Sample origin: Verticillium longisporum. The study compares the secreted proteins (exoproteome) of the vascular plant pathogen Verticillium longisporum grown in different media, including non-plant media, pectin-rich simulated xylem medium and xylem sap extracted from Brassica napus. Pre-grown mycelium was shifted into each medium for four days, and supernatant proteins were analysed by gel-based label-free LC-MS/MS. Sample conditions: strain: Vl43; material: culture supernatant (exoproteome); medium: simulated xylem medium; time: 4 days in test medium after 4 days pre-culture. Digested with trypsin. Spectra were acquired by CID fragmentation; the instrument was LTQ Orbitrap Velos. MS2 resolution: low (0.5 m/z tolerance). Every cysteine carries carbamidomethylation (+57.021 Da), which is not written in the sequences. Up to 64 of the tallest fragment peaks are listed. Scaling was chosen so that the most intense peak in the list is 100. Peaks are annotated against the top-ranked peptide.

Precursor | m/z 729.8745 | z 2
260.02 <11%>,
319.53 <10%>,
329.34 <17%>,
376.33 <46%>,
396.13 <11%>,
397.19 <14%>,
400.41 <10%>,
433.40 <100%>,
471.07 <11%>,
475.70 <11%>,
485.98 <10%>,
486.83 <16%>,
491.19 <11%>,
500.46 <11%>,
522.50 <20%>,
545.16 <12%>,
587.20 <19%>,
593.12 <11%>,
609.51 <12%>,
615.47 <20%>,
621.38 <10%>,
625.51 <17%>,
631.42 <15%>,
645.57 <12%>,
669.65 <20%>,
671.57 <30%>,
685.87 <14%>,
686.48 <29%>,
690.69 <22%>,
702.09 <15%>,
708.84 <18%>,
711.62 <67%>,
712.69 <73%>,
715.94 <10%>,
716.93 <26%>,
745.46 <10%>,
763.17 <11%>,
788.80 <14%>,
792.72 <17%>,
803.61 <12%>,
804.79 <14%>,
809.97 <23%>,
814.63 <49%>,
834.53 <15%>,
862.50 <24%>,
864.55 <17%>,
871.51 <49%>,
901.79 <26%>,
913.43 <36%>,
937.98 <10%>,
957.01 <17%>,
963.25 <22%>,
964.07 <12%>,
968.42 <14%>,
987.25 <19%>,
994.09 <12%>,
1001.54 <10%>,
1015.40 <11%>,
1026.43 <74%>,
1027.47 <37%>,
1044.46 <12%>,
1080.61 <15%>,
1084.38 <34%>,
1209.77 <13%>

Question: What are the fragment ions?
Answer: 319.53 (y3), 376.33 (y4), 433.40 (y5), 671.57 (b6), 901.79 (y9), 913.43 (b8), 1026.43 (b9), 1027.47 (b9 isotope)

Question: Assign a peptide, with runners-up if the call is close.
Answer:
1) DDIDVIEILGGGSR (confidence 0.95)

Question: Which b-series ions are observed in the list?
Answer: b6, b8 and b9.

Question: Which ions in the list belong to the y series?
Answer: y3, y4, y5 and y9.

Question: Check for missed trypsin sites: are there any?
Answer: Zero.

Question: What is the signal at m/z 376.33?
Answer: That's y4 at m/z 376.33, in other words the last 4 residues (GGSR), charge 1+.